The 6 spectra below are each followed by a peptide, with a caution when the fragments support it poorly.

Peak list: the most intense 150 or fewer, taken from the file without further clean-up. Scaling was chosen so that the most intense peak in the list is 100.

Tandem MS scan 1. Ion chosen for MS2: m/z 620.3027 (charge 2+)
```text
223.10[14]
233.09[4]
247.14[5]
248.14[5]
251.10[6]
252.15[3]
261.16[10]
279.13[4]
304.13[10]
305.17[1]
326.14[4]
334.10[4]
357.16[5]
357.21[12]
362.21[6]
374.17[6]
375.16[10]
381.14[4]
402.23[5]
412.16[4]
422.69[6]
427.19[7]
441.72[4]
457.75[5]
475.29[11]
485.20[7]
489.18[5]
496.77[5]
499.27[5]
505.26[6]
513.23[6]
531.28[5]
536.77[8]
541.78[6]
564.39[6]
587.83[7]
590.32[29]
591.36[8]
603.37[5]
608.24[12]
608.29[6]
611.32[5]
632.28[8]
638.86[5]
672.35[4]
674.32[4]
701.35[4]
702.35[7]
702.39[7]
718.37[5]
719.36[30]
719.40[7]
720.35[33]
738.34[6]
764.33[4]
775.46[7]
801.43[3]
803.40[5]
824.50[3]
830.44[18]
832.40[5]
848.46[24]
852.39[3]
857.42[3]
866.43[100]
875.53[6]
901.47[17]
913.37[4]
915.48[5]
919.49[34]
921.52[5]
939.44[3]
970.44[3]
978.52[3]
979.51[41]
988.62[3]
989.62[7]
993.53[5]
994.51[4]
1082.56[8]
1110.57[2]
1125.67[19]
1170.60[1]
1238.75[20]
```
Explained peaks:
* 475.29 = y4
* 590.32 = y5
* 719.36 = y6
* 866.43 = y7
* 979.51 = y8
* 1110.57 = y9
* 374.17 = b3
* 357.21 = y3-NH3
* 701.35 = y6-H2O
* 632.28 = b5-H2O
Likeliest peptide: EMIFEDTNLK 0.95
Modifications: none
Explained intensity: 31%
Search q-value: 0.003
Source protein: Tyrosine-protein phosphatase non-receptor type 1 (PTPN1, P18031)
Residues: 132-141
Protein's organism: Homo sapiens

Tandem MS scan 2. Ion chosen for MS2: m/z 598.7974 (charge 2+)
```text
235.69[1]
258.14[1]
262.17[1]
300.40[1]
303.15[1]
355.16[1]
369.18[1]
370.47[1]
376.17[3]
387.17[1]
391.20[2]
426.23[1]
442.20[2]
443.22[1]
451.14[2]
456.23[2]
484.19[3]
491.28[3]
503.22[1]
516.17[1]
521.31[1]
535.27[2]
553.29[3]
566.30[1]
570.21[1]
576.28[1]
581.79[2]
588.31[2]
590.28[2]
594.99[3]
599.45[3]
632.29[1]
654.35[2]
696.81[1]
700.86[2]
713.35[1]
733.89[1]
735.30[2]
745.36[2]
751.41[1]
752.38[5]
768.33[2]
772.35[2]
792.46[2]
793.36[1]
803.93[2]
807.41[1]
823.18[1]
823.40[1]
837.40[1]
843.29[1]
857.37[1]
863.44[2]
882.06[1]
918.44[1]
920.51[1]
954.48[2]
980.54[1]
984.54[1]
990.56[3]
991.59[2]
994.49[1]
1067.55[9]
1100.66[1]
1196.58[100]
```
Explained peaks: none made
Likeliest peptide: no peptide assigned

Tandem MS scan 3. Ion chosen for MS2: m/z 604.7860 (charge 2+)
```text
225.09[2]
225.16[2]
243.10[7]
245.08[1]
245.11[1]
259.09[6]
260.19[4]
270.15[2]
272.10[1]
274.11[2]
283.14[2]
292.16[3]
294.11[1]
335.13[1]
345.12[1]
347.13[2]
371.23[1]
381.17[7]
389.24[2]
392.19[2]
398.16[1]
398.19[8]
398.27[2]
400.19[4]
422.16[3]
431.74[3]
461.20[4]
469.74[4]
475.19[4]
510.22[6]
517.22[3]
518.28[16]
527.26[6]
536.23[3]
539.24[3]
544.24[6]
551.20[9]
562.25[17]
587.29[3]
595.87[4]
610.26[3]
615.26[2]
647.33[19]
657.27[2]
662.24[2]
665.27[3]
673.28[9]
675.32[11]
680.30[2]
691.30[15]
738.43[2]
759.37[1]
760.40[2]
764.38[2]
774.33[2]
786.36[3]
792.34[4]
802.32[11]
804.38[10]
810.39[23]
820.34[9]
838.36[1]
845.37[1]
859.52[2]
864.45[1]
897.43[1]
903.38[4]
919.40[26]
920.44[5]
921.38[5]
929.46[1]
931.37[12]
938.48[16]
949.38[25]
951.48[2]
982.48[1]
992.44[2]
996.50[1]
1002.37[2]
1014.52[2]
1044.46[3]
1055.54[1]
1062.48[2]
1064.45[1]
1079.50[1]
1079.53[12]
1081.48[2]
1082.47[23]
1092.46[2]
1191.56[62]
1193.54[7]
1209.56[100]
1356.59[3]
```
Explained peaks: none made
Likeliest peptide: unassigned

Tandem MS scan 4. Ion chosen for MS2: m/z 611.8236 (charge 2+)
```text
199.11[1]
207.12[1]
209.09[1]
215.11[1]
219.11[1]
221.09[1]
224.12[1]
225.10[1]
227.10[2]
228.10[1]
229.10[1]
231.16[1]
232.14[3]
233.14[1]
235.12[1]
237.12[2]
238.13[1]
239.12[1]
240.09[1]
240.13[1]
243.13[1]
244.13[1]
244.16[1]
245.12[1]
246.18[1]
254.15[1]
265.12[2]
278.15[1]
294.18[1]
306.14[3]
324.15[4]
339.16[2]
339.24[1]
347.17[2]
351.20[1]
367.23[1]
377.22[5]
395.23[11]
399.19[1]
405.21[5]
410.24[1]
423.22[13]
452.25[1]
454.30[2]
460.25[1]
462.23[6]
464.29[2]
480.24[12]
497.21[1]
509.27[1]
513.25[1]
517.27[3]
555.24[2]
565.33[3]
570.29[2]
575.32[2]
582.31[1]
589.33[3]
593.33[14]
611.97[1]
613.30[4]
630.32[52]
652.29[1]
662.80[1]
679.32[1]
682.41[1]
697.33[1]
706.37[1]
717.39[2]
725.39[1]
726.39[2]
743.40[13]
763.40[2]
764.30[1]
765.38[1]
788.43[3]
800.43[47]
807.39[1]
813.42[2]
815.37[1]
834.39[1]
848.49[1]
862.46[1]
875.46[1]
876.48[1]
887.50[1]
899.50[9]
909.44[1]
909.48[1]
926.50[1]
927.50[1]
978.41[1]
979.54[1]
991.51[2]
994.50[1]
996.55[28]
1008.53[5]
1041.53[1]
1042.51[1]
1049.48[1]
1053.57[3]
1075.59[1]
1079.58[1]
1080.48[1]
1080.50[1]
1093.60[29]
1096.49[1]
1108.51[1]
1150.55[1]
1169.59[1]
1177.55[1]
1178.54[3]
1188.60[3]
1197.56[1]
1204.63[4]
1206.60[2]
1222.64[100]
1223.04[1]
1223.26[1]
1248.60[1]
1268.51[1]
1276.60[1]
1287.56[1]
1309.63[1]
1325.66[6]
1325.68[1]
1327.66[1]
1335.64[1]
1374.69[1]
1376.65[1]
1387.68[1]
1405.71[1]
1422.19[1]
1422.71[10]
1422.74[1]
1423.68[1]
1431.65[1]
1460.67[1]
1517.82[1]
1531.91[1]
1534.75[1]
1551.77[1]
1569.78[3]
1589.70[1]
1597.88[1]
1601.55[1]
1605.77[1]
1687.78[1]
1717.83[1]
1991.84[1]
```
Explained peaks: none made
Likeliest peptide: none found

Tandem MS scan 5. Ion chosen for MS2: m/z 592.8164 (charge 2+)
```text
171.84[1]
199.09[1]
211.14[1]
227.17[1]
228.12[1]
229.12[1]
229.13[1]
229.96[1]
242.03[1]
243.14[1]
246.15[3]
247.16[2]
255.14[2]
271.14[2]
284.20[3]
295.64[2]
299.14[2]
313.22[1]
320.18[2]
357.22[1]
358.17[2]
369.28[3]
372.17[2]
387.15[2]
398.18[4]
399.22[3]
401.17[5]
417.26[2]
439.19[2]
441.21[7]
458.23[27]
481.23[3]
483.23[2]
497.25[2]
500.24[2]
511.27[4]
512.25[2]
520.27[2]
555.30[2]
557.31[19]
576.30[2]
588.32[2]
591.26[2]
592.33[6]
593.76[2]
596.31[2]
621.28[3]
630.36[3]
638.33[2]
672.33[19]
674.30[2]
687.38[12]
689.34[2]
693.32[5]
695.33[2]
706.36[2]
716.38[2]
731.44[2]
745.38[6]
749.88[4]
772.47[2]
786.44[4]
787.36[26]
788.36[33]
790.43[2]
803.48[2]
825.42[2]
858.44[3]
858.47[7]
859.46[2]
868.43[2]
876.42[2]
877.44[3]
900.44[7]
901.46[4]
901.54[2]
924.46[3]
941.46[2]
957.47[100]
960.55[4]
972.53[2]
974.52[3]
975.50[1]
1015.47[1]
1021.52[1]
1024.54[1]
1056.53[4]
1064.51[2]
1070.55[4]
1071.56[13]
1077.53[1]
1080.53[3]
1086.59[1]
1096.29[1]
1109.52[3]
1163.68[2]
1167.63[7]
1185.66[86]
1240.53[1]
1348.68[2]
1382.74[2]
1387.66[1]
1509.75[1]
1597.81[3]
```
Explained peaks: none made
Likeliest peptide: none found

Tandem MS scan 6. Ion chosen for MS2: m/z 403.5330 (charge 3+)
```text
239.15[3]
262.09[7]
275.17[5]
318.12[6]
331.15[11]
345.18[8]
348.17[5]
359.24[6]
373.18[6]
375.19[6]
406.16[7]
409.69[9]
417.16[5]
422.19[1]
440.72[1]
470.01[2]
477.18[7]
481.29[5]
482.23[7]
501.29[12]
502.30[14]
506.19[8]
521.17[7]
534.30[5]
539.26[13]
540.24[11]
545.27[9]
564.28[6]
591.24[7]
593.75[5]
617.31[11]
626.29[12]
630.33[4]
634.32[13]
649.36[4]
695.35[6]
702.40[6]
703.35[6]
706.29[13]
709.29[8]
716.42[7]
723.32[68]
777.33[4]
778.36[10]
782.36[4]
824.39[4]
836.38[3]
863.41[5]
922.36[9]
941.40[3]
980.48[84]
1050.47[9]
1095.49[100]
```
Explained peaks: none made
Likeliest peptide: unidentified

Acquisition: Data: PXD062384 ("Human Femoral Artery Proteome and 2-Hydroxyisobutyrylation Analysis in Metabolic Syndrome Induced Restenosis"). The material is from Homo sapiens. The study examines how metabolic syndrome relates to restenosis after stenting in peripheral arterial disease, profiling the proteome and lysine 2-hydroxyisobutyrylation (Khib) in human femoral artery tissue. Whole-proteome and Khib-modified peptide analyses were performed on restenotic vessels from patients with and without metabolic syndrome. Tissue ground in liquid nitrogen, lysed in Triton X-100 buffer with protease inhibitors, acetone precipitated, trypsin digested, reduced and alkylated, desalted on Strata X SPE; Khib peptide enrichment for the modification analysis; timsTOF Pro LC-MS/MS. The protein sample was treated with trypsin for digestion. Mass spectrometer: timsTOF Pro. Fragments with a clear isotope pattern were recalculated as singly charged ions.